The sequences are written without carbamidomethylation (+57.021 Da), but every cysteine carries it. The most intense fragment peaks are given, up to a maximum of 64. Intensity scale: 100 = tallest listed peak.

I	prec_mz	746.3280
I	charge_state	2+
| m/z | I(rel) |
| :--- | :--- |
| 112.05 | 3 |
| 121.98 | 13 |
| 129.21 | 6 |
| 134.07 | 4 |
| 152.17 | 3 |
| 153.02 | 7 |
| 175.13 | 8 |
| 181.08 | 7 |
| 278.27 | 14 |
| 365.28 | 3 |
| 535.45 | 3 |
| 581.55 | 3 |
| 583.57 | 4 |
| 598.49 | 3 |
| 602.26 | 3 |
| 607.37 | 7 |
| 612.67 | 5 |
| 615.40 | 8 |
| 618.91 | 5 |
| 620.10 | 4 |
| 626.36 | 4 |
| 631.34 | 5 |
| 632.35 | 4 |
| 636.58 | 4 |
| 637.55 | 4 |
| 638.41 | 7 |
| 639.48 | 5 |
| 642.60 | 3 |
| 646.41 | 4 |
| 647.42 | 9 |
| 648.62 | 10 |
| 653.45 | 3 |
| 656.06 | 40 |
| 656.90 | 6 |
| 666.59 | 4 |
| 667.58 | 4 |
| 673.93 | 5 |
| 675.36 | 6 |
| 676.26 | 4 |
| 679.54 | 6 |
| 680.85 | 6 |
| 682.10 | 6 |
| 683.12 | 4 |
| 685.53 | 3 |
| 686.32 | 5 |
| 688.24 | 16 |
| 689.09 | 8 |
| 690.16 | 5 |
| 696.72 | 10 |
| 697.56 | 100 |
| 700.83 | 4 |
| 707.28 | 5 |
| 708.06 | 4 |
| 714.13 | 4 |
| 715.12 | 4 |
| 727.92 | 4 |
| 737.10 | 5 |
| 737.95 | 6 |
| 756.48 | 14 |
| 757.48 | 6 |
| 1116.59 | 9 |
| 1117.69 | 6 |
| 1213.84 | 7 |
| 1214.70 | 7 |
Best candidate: T(+79.97)PPSSGEPPKSGDR
Reliability: 98%
Formula: C58H95N18O26P
Monoisotopic mass: 1490.6403 Da
Matched intensity: 43%
Source protein: Microtubule-associated protein tau (MAPT, P10636)
Position in protein: 498-511
Measured neutral mass: 1490.641 Da
Order not fixed by the main ion series: S4-E7, P8-D13
Assignments:
- 175.13: y1
- 181.08: b2-H3PO4
- 278.27: b3-H3PO4
- 365.28: b4-H3PO4
- 638.41: b7-H3PO4
- 656.06: y13 2+
- 697.56: p-H3PO4 2+
- 756.48: y7
- 757.48: y7 isotope
- 1116.59: y11
- 1117.69: y11 isotope

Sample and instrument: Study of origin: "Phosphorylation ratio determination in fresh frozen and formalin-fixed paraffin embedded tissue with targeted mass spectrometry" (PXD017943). Species sampled: Homo sapiens. The sample: material: formalin-fixed paraffin-embedded brain tissue; clinical group: normal brain. The instrument was Orbitrap Fusion Lumos. Fragment m/z values are accurate only to about 0.5.